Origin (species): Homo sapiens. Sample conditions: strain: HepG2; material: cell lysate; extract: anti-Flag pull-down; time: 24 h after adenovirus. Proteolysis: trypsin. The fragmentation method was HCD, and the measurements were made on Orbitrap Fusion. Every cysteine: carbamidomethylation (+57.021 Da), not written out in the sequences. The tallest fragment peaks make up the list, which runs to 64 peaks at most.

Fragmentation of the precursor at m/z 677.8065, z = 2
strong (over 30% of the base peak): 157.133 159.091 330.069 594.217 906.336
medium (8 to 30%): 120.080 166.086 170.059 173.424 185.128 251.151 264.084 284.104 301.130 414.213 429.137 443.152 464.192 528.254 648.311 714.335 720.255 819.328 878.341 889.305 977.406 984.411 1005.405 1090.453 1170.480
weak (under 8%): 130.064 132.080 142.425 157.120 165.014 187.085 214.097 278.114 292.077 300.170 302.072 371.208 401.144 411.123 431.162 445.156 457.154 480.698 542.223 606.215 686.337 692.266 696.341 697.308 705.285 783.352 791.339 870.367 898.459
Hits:
- AIWNYIHCMF - 99%
Modifications: only the fixed ones
Monoisotopic mass: 1353.5998 Da
Explained intensity: 59%
Backbone bonds with an ion: 7 of 9
Measured neutral mass: 1353.598 Da
Specificity: one end was not made by the enzyme
Labelled peaks: 120.08 [imm. F], 157.13 [a2+], 159.09 [imm. W], 166.09 [y1+], 185.13 [b2+], 251.15 [IH internal], 264.08 [CM-CO internal], 278.11 [NY internal], 292.08 [CM internal], 300.17 [IW internal], 301.13 [WN internal], 371.21 [b3+], 414.21 [IWN internal], 429.14 [HCM internal], 457.15 [y3+], 464.19 [WNY internal], 528.25 [NYIH internal], 542.22 [IHCM internal], 594.22 [y4+], 648.31 [b5+], 870.37 [y6+], 898.46 [b7+], 984.41 [y7+], 1170.48 [y8+]